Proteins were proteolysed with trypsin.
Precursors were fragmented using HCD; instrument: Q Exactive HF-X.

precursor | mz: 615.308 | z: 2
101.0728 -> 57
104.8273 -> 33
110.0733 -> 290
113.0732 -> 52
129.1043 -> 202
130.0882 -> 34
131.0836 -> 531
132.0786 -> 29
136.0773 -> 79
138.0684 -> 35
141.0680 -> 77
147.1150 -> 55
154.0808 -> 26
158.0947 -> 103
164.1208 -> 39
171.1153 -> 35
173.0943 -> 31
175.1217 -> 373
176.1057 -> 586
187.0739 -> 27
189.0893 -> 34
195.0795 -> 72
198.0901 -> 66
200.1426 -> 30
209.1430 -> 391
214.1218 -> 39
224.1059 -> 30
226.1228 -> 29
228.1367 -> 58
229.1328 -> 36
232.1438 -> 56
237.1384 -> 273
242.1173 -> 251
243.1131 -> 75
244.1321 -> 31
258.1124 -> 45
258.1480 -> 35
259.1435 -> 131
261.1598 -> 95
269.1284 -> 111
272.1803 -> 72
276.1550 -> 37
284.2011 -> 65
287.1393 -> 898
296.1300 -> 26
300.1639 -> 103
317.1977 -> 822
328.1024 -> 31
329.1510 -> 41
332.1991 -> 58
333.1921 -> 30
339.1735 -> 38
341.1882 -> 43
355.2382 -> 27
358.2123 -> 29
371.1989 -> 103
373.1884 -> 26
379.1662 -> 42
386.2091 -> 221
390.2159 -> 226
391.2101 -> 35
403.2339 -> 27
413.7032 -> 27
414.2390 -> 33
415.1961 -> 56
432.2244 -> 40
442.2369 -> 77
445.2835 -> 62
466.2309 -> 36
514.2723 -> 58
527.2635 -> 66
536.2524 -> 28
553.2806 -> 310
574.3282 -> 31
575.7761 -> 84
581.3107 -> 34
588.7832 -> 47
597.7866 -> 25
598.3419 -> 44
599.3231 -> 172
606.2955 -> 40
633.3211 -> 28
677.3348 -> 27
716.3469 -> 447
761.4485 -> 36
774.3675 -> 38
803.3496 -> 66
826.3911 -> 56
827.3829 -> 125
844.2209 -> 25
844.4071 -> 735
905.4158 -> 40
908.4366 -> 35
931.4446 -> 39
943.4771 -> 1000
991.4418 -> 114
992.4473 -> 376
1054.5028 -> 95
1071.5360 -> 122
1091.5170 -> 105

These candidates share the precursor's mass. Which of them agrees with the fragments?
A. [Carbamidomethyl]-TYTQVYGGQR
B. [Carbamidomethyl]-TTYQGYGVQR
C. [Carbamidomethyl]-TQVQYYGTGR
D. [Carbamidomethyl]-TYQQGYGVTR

The answer is C.

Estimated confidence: 85%
Ions assigned: 101.0728 immonium Q; 131.0836 a1; 136.0773 immonium Y; 158.0947 y1-NH3; 175.1217 y1; 200.1426 int QV-CO; 228.1367 int QV; 232.1438 y2; 259.1435 a2; 269.1284 b2-H2O; 287.1393 b2; 333.1921 y3; 358.2123 a3; 373.1884 y4-NH3; 379.1662 int YGTG; 386.2091 b3; 390.2159 y4; 413.7032 y7-H2O++; 514.2723 b4; 527.2635 y9-H2O++; 536.2524 y5-NH3; 553.2806 y5; 677.3348 b5; 716.3469 y6; 826.3911 y7-H2O; 827.3829 y7-NH3; 844.4071 y7; 943.4771 y8; 1054.5028 y9-NH3; 1071.5360 y9